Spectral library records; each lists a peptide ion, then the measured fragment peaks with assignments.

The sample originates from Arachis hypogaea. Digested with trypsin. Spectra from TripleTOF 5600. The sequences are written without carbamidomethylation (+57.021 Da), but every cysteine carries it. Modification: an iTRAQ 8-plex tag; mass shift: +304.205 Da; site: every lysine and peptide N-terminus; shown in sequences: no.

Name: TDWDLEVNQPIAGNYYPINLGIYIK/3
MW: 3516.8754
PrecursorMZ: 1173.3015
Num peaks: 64
138.053 213
143.103 172
166.100 248
175.118 183
183.149 243
201.115 165
203.185 162
204.086 182
211.142 223
219.192 245
262.148 224
270.132 721
304.162 224
325.184 224 int PIN
383.203 192
406.263 276 b1
451.317 958 y1
484.169 203
498.249 195
521.276 344
521.294 275 b2
564.399 274 y2
567.260 172
680.359 233
703.339 185
727.453 356 y3
727.480 416
822.368 406
822.395 294 b4
822.415 293
891.485 234
897.546 162
897.571 325 y5
897.602 324
935.453 192
935.501 214
1004.579 344
1010.669 242 y6
1010.988 339
1046.541 234
1064.510 721 b6
1064.547 427
1064.571 213
1155.598 189
1163.582 183 b7
1163.605 336
1163.624 295
1201.674 207
1277.610 315 b8
1277.684 184
1294.662 268
1334.807 225
1334.829 360 y9
1334.862 999
1335.789 182
1343.707 166
1387.680 176 b9-H2O
1405.626 284
1405.672 701
1405.693 478 b9
1405.721 692
1405.763 172
1406.745 273
2021.076 222
Chance of being right: 99%